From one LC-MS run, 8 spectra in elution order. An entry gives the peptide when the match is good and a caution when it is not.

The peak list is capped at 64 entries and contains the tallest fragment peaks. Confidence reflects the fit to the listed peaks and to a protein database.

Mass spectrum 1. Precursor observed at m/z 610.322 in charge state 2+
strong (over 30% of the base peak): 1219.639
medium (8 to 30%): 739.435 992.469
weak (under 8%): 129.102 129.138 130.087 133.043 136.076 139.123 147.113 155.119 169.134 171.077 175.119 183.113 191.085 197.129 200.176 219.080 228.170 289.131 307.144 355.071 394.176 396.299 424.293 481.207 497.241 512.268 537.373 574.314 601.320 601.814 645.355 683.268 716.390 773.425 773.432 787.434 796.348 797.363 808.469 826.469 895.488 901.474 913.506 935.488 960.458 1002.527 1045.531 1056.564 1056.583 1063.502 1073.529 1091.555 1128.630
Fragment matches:
m/z 129.102: y1-H2O
m/z 130.087: y1-NH3
m/z 133.043: imm C(cam)
m/z 147.113: y1
m/z 289.131: y2-H2O
m/z 307.144: y2
m/z 394.176: y3
m/z 601.320: parent-H2O(2+)
m/z 601.814: parent-NH3(2+)
m/z 826.469: b7
m/z 895.488: b8-H2O
m/z 913.506: b8
m/z 1045.531: a9
m/z 1073.529: b9
m/z 1219.639: parent
Peptide: Q[Deamidated]VKENLLSC[Carbamidomethyl]K
ID confidence: doubtful
Alternatives: QVKEN[Deamidated]LLSC[Carbamidomethyl]K (doubtful)
Measured neutral mass: 1218.629 Da

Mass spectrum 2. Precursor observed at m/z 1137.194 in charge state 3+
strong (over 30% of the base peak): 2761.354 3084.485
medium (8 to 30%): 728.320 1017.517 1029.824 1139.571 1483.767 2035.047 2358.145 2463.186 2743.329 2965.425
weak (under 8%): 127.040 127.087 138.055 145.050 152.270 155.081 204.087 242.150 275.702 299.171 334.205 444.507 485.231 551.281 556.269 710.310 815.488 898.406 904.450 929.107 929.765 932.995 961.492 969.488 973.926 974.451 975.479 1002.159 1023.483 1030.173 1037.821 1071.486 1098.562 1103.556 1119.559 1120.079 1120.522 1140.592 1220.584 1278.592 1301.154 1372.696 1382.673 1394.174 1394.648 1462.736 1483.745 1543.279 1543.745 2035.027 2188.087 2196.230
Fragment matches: no assignments
Peptide: not identified
Measured neutral mass: 3408.560 Da

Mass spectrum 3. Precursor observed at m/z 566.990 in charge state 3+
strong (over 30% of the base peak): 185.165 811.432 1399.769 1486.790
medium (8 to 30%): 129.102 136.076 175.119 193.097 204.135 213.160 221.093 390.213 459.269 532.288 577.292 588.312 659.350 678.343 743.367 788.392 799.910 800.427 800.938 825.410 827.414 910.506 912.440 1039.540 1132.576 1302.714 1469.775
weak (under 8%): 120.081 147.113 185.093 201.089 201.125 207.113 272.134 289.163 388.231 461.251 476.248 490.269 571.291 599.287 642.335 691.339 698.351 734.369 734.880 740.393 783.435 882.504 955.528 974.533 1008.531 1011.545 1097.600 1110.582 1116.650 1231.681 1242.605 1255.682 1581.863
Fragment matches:
m/z 129.102: y1-H2O
m/z 147.113: y1
m/z 185.093: SP internal
m/z 185.165: a2
m/z 201.125: LS internal
m/z 204.135: y2
m/z 213.160: b2
m/z 390.213: y3
m/z 461.251: y4
m/z 532.288: y5
m/z 974.533: y9
m/z 1116.650: y10
m/z 1231.681: y11
m/z 1302.714: y12
m/z 1399.769: y13
m/z 1469.775: y14-NH3
m/z 1486.790: y14
m/z 1581.863: y15-H2O
Peptide: VLSPADK[Methyl]TNVKAAWGK
ID confidence: tentative
Alternatives: VLSPADKTNVK[Methyl]AAWGK (doubtful)
Protein: Hemoglobin subunit alpha (HBA1, P69905) | Measured neutral mass: 1697.948 Da

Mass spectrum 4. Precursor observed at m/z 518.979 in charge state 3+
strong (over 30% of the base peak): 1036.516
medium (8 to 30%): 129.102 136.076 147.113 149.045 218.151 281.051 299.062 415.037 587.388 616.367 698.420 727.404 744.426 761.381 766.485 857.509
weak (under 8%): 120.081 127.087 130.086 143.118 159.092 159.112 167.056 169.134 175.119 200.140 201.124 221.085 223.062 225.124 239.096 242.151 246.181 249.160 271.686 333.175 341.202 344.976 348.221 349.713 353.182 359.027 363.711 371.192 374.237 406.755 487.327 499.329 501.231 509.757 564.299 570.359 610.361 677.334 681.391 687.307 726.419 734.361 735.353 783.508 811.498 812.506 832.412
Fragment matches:
m/z 129.102: y1-H2O
m/z 130.086: y1-NH3
m/z 147.113: y1
m/z 246.181: y2
m/z 341.202: b6-NH3(2+)
m/z 349.713: b6(2+)
m/z 353.182: LQE-H2O internal
m/z 363.711: y6-H2O(2+)
m/z 371.192: LQE internal
m/z 374.237: y3
m/z 487.327: y4
m/z 499.329: b4
m/z 570.359: b5
m/z 616.367: y5
m/z 681.391: b6-NH3
m/z 698.420: b6
m/z 726.419: y6-H2O
m/z 727.404: y6-NH3
m/z 744.426: y6
m/z 783.508: a7
m/z 811.498: b7
m/z 857.509: y7
Peptide: K[Methyl]KVEAQLQELQVK
ID confidence: tentative
Alternatives: KK[Methyl]VEAQLQELQVK (doubtful); KKVE[Methyl]AQLQELQVK (doubtful)
Protein: Myosin-9 (MYH9, P35579) | Measured neutral mass: 1553.915 Da

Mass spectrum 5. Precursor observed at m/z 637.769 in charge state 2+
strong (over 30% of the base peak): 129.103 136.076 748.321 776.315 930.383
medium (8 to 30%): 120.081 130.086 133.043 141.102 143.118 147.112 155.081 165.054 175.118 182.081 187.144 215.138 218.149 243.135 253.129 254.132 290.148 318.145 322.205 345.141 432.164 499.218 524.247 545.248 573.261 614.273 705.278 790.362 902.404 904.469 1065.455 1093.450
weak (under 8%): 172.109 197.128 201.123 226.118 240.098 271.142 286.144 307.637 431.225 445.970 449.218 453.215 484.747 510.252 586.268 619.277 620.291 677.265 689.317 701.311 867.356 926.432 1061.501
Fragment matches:
m/z 133.043: imm C(cam)
m/z 136.076: imm Y
m/z 182.081: y1
m/z 226.118: APG internal
m/z 318.145: PGY internal
m/z 345.141: y2
m/z 432.164: b3
m/z 499.218: y4
m/z 545.248: b4
m/z 705.278: b5
m/z 748.321: a6
m/z 776.315: b6
m/z 930.383: b8
m/z 1065.455: a9
m/z 1093.450: b9
Peptide: RC[Carbamidomethyl]DLC[Carbamidomethyl]APGYY
ID confidence: confident
Modified residues: carbamidomethylation on C2 and carbamidomethylation on C5 | Protein: Laminin subunit beta-2 (LAMB2, P55268) | Measured neutral mass: 1273.523 Da | Cleavage: one end was not made by the enzyme

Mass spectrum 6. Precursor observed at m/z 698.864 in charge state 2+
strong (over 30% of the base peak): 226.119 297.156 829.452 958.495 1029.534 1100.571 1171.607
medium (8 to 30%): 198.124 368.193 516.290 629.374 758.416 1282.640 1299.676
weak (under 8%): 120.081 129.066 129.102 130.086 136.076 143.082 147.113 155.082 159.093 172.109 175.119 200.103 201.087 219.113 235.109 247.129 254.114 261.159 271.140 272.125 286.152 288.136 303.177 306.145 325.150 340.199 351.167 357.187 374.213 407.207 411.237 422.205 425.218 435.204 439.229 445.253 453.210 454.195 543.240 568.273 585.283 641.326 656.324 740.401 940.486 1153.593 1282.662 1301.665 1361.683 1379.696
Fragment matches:
m/z 143.082: AA internal
m/z 172.109: QA-CO internal
m/z 175.119: y1
m/z 198.124: a2
m/z 200.103: QA internal
m/z 201.087: AE internal
m/z 226.119: b2
m/z 254.114: AAE-H2O internal
m/z 271.140: QAA internal
m/z 272.125: AAE internal
m/z 286.152: y2-NH3
m/z 297.156: b3
m/z 303.177: y2
m/z 340.199: a4
m/z 351.167: b4-NH3
m/z 357.187: y3-NH3
m/z 368.193: b4
m/z 374.213: y3
m/z 411.237: a5
m/z 422.205: b5-NH3
m/z 439.229: b5
m/z 445.253: y4
m/z 516.290: y5
m/z 568.273: b6
m/z 629.374: y6
m/z 641.326: y13-H2O(2+)
m/z 740.401: y7-H2O
m/z 758.416: y7
m/z 829.452: y8
m/z 940.486: y9-H2O
m/z 958.495: y9
m/z 1029.534: y10
m/z 1100.571: y11
m/z 1153.593: y12-H2O
m/z 1171.607: y12
m/z 1282.640: y13-NH3
m/z 1299.676: y13
Peptide: PQAAAEAELAAAQR
ID confidence: confident
Modified residues: none | Protein: Laminin subunit alpha-5 (LAMA5, O15230) | Measured neutral mass: 1395.713 Da | Cleavage: one end was not made by the enzyme

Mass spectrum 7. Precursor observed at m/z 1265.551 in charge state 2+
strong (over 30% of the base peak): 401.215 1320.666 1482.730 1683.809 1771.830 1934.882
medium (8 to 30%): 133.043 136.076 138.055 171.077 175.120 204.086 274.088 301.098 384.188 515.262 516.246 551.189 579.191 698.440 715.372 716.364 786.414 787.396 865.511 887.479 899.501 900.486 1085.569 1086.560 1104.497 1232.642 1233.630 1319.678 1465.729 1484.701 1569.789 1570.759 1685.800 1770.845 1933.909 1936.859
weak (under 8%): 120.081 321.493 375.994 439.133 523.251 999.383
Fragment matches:
m/z 120.081: imm F
m/z 133.043: imm C(cam)
m/z 136.076: imm Y
m/z 175.120: y1
m/z 301.098: b3-H2O
m/z 384.188: y3-NH3
m/z 401.215: y3
m/z 515.262: y4
m/z 579.191: b5-H2O
m/z 715.372: y6
m/z 786.414: y7
m/z 899.501: y8
m/z 1085.569: y9
m/z 1232.642: y10
m/z 1319.678: y11
m/z 1465.729: y12-NH3
m/z 1482.730: y12
m/z 1569.789: y13
m/z 1683.809: y14
m/z 1770.845: y15
m/z 1933.909: y16
Peptide: GTC[Carbamidomethyl]N[Deamidated]YYSNSYSFWLASLNPER
ID confidence: tentative
Alternatives: GTC[Carbamidomethyl]NYYSNSYSFWLASLN[Deamidated]PER (doubtful); GTC[Carbamidomethyl]NYYSN[Deamidated]SYSFWLASLNPER (doubtful)
Protein: Collagen alpha-3(IV) chain (COL4A3, Q01955) | Measured neutral mass: 2529.087 Da

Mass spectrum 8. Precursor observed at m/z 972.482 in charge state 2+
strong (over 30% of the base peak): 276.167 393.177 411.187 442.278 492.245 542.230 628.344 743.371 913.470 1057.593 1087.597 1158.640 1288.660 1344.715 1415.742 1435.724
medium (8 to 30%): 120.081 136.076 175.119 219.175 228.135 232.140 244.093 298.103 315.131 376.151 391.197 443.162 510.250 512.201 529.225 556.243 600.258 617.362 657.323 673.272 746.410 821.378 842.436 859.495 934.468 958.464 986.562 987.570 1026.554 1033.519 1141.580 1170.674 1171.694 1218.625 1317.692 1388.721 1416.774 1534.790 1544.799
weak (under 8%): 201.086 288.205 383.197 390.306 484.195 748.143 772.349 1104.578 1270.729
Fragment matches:
m/z 175.119: y1
m/z 276.167: y2
m/z 315.131: NEA internal
m/z 391.197: y3
m/z 512.201: b5-NH3
m/z 529.225: b5
m/z 600.258: b6
m/z 617.362: y5
m/z 746.410: y6
m/z 859.495: y7
m/z 1087.597: y9
m/z 1158.640: y10
m/z 1344.715: y11
m/z 1415.742: y12
m/z 1544.799: y13
Peptide: DGLNEAWADLLELIDTR
ID confidence: fairly confident
Modified residues: none | Measured neutral mass: 1942.949 Da

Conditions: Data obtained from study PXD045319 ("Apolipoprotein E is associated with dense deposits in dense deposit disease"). Sample origin: Homo sapiens. Sample conditions: material: laser-microdissected glomeruli (FFPE kidney biopsy). Digestion enzyme: trypsin.